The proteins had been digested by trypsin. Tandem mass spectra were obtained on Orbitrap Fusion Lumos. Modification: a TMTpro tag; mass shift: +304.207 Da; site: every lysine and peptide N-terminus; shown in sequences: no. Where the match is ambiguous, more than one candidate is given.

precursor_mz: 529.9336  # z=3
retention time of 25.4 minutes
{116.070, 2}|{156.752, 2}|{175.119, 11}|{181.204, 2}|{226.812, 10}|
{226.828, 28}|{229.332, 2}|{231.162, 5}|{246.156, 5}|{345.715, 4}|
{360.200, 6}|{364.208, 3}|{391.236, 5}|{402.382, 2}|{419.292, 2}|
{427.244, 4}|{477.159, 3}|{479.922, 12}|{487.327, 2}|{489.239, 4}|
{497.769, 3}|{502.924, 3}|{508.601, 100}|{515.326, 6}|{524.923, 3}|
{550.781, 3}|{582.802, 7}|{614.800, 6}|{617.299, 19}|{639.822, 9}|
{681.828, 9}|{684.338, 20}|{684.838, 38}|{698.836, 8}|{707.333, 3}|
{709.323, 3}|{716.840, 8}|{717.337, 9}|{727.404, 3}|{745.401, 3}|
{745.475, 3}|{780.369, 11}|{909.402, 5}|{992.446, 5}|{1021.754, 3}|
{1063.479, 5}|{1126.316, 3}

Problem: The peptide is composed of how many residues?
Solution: 11 residues in total.

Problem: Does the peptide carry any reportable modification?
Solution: Yes, modified as follows: oxidation on M3.

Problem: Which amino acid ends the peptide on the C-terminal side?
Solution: R (arginine).

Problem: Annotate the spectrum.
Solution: 175.119 y1 | 246.156 y2 | 360.200 y3 | 489.239 y4 | 617.299 y6 | 780.369 y7 | 909.402 y8 | 231.162 b1++ | 614.800 b8++ | 707.333 b10++ | 992.446 y9-CH4SO | 1063.479 y10-CH4SO | 515.326 b2-NH3 | 698.836 b10-NH3++ | 508.601 parent-CH4SO+++

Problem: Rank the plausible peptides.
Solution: RAM(+15.99)EYGAENAR
Probability: 0.99

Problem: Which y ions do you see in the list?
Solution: y1, y2, y3, y4, y6, y7 and y8.

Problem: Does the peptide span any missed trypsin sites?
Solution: Yes, 1; the enzyme did not cut after R1.